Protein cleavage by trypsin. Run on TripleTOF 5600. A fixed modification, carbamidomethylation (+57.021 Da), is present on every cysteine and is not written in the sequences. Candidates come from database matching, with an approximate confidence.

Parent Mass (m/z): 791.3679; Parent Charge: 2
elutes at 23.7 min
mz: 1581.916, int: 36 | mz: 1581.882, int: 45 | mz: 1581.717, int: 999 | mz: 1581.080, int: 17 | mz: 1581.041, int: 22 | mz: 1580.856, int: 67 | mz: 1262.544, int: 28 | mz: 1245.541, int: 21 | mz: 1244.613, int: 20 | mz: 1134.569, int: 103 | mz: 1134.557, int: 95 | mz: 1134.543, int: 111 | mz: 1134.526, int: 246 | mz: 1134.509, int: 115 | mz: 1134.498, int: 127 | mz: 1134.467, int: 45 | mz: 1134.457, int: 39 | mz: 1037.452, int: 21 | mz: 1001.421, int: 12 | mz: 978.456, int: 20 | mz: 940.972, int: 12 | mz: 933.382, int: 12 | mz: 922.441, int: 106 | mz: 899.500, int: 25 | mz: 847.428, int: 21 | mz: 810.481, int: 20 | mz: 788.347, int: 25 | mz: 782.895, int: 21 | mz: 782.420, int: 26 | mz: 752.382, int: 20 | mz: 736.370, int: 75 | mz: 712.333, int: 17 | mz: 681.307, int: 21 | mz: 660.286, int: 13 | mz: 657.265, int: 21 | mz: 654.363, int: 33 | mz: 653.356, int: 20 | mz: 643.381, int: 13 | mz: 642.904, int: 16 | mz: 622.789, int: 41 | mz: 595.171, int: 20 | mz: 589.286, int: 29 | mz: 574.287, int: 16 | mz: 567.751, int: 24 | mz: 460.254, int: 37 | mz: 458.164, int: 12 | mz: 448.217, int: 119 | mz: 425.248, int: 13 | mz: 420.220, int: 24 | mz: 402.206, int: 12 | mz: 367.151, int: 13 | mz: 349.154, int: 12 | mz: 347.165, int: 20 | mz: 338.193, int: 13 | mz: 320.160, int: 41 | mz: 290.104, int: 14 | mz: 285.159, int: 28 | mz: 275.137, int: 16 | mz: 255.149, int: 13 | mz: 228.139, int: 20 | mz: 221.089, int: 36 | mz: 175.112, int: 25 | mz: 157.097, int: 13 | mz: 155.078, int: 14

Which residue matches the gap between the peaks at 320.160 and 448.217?
Peak-to-peak difference 128.057; matches glutamine (Q), residue mass 128.059.

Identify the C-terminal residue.
That is arginine (R).

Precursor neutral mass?
Applying (m/z − 1.00728) × 2 yields 1580.721 Da.

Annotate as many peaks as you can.
y1 175.112; y3 347.165; y4 460.254; y5 589.286; y6 736.370; y7 922.441; y8 1037.452; y9 1134.526; y9^2 567.751; y10 1262.544; y11^2 681.307; b2 221.089; b3 320.160; b4 448.217; b6 660.286; y10-H2O 1244.613; y10-NH3 1245.541; y10-H2O^2 622.789; a4 420.220; precursor 1581.717; int. PDWFEL 788.347

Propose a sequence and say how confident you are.
YGVQPDWFELGDR
Assignment confidence: 99%
Also possible: none

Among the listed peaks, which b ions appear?
b2, b3, b4 and b6.

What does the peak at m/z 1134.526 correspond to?
m/z 1134.526 is identified as y9, representing the last 9 residues (PDWFELGDR), charge 1+.

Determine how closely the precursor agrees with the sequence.
theoretical_mz=791.3703; error=-3.0 ppm.